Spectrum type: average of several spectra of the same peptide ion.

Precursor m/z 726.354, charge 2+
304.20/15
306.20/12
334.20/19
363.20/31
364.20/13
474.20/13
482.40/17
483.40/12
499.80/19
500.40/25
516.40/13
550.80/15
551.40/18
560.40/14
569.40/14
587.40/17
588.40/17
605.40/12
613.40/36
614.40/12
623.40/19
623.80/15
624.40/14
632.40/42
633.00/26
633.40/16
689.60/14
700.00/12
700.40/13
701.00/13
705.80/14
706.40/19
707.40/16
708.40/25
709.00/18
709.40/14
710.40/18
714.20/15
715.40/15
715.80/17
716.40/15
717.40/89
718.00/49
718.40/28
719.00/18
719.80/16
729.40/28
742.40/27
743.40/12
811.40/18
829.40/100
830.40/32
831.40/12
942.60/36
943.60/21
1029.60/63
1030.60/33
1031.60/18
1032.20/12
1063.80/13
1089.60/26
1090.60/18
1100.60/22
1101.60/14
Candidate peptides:
* STYASLSELHSEK (prob. 0.99)
Elemental formula: C62H98N16O24
Monoisotopic mass: 1450.6940 Da
Intensity explained: 51%
Order not fixed by the main ion series: S1-T2, S11-K13
Fragment annotation:
304.20/15 [?]
306.20/12 [?]
334.20/19 [b3-H2O]
363.20/31 [y3]
364.20/13 [?]
474.20/13 [?]
482.40/17 [?]
483.40/12 [?]
499.80/19 [?]
500.40/25 [y4]
516.40/13 [?]
550.80/15 [y10++]
551.40/18 [?]
560.40/14 [?]
569.40/14 [?]
587.40/17 [?]
588.40/17 [?]
605.40/12 [b6-H2O]
613.40/36 [y5]
614.40/12 [y5 M+1]
623.40/19 [b6]
623.80/15 [?]
624.40/14 [?]
632.40/42 [y11++]
633.00/26 [?]
633.40/16 [?]
689.60/14 [?]
700.00/12 [?]
700.40/13 [?]
701.00/13 [?]
705.80/14 [?]
706.40/19 [?]
707.40/16 [?]
708.40/25 [?]
709.00/18 [?]
709.40/14 [?]
710.40/18 [b7]
714.20/15 [?]
715.40/15 [?]
715.80/17 [?]
716.40/15 [?]
717.40/89 [precursor-H2O++]
718.00/49 [?]
718.40/28 [?]
719.00/18 [?]
719.80/16 [?]
729.40/28 [?]
742.40/27 [y6]
743.40/12 [y6 M+1]
811.40/18 [?]
829.40/100 [y7]
830.40/32 [y7 M+1]
831.40/12 [?]
942.60/36 [y8]
943.60/21 [y8 M+1]
1029.60/63 [y9]
1030.60/33 [y9 M+1]
1031.60/18 [?]
1032.20/12 [?]
1063.80/13 [?]
1089.60/26 [b10]
1090.60/18 [b10 M+1]
1100.60/22 [y10]
1101.60/14 [y10 M+1]

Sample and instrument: Species: Danio rerio. The method of fragmentation was CID. Expect fragment mass errors of up to 0.5 m/z.